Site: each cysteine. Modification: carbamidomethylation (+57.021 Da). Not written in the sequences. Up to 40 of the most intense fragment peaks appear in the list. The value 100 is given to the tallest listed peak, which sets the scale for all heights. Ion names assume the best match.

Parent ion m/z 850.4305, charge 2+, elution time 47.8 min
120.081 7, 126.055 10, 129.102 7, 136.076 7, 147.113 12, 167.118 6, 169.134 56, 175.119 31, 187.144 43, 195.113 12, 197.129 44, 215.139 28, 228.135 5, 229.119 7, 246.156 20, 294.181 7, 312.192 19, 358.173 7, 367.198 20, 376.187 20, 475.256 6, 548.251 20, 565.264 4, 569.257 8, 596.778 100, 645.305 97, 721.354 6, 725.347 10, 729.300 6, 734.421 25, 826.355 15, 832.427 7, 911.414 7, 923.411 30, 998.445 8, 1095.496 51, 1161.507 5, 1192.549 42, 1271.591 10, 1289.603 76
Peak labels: 147.11 [y1+] | 367.20 [y3+] | 569.26 [y5+] | 725.35 [y7+] | 911.41 [y9+] | 998.45 [y10+] | 1095.50 [y11+] | 548.25 [y11++] | 1192.55 [y12+] | 596.78 [y12++] | 1289.60 [y13+] | 645.31 [y13++] | 215.14 [b2+] | 312.19 [b3+] | 129.10 [y1-H2O+] | 1271.59 [y13-H2O+] | 197.13 [b2-H2O+] | 294.18 [b3-H2O+] | 187.14 [a2+] | 167.12 [internal PP-CO] | 195.11 [internal PP] | 565.26 [internal PPPSGE] | 136.08 [immonium Y]
Peptide matches:
1. TIPVPPPSGEGVSN[+0.9840]GYK 99%
Mods: deamidation on N14
Theoretical neutral mass: 1698.8465 Da
Precursor error: -0.0 ppm
Explained intensity: 71%
Protein: Ankyrin-3 (ANK3, Q12955)
Location: 1219-1235
Residues whose order the peaks leave open: T1-I2, G9-E10, G11-V12, S13-N14, G15-Y16

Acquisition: The specimen is from Homo sapiens. Recorded for this sample: clinical group: histologically normal; time: adult; material: frontal cortex; extract: basic reversed-phase peptide fractionation; method: basic reversed-phase fractionation, LTQ Orbitrap Elite; fraction: 24. The fragments were produced by HCD.